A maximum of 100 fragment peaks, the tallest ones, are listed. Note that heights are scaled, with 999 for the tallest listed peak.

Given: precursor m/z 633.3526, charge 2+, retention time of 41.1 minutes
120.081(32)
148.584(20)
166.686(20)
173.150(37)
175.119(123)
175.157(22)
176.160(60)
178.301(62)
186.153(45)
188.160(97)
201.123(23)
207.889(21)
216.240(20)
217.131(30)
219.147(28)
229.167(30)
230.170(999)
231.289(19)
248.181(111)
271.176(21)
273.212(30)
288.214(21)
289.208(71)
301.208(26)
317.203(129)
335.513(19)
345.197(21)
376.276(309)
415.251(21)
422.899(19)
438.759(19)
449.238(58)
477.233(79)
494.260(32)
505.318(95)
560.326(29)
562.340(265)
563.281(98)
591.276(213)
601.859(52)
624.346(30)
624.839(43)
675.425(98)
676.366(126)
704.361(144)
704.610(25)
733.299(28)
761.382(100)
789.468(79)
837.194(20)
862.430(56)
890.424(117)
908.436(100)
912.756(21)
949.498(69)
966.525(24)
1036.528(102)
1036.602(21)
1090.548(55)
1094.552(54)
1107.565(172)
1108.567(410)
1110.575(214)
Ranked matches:
1. (tmt)-SC(cam)NLGEK(tmt) - secure
Chemical formula: C47[13C]8H94N12[15N]2O17S | Mass error: +4.4 ppm | Intensity explained: 57% | Bonds covered: 6 of 6 | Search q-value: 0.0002 | From protein: Fatty acid-binding protein 5 (Fabp5, Q05816) | Location: 66-72 | Species: Mus musculus | Neutral mass: 1264.691 Da | Specificity: one end was not made by the enzyme
Fragment assignments: 230.17 whole tag; 376.28 y1; 562.34 y3; 591.28 b3; 704.36 b4; 317.20 b1; 676.37 a4; 890.42 b6; 761.38 b5; 675.43 y4; 563.28 a3; 505.32 y2; 477.23 b2; 789.47 y5; 289.21 a1; 949.50 y6; 449.24 a2; 862.43 a6; 624.84 prec-NH3++; 624.35 prec-H2O++

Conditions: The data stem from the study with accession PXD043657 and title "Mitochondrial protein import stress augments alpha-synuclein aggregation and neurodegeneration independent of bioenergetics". Organism of origin: Mus musculus. The sample was digested using trypsin. Analysis was carried out on Orbitrap Fusion Lumos.